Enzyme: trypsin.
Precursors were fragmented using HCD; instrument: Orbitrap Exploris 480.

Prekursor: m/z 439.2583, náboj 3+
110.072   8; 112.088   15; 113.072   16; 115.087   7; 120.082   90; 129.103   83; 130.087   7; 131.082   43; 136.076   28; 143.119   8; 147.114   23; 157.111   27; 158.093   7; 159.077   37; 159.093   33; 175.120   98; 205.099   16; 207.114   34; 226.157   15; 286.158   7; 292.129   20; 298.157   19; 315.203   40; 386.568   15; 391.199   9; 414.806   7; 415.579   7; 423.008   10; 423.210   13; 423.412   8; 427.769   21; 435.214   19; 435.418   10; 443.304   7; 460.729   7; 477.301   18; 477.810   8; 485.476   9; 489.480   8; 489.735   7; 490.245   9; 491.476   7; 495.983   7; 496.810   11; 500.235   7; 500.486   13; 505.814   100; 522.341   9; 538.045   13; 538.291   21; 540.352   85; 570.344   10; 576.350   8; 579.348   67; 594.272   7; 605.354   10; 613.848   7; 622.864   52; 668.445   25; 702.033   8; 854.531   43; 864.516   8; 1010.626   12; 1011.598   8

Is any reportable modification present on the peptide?
The answer is no.

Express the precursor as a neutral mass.
Computed: 1314.753 Da. Method: (m/z − 1.00728) × 3.

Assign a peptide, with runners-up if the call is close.
ASFGVWKPKPAK (prob. 0.99)

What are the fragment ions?
120.082 imm. F, 129.103 y1-H2O, 130.087 y1-NH3, 131.082 a2, 147.114 y1, 159.077 b2, 159.093 imm. W, 205.099 internal FG, 226.157 internal KP, 286.158 internal VW, 292.129 internal SFG, 315.203 y3, 386.568 y10(3+), 391.199 internal SFGV, 415.579 y11(3+), 427.769 y7(2+), 443.304 y4, 477.301 y8(2+), 490.245 internal FGVW, 505.814 y9(2+), 540.352 y5, 579.348 y10(2+), 622.864 y11(2+), 668.445 y6, 854.531 y7, 1010.626 y9